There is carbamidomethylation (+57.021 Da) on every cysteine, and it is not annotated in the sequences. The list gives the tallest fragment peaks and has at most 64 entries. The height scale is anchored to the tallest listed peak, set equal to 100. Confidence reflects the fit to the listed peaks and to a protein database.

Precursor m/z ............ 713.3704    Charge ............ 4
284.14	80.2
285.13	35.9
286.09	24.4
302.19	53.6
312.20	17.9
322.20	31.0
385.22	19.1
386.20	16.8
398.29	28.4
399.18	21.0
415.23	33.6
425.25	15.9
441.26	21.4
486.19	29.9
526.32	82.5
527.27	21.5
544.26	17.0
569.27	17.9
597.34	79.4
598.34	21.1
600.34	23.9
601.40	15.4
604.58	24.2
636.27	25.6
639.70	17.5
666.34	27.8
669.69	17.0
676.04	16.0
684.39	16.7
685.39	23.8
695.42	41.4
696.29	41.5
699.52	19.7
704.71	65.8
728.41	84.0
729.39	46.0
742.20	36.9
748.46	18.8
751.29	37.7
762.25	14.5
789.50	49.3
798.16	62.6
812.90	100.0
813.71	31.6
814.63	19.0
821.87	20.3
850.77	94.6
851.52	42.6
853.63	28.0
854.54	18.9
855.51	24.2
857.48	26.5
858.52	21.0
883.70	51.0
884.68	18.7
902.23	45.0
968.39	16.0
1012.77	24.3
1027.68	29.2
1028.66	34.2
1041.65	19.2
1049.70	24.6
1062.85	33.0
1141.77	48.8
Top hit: DSVLANPRPVPGVKDGEEYVMATIHR (99%)
Molecular formula: C124H200N36O39S
Theoretical neutral mass: 2849.4494 Da
Intensity explained: 45%
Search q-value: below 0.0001
Observed mass: 2849.452 Da
Residues whose order the peaks leave open: D1-S2, P7-V10, G12-Y19, H25-R26
Assigned peaks:
284.14 b_3-H2O
302.19 b_3
312.20 y_2
415.23 b_4
425.25 y_3
486.19 b_5
526.32 y_4
527.27 y_4 iso1
569.27 y_15+++
597.34 y_5
598.34 y_5 iso1
600.34 b_6
728.41 y_6
729.39 y_6 iso1
751.29 y_20+++
812.90 y_22+++
850.77 y_23+++
857.48 b_17-H2O++
883.70 y_24+++
1012.77 b_19++
1049.70 b_10

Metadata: The biological material was derived from Cutibacterium granulosum DSM 20700. The peptides come from proteins digested with trypsin. Which instrument and fragmentation? Orbitrap Fusion Lumos and CID. MS2 resolution: low (0.5 m/z tolerance).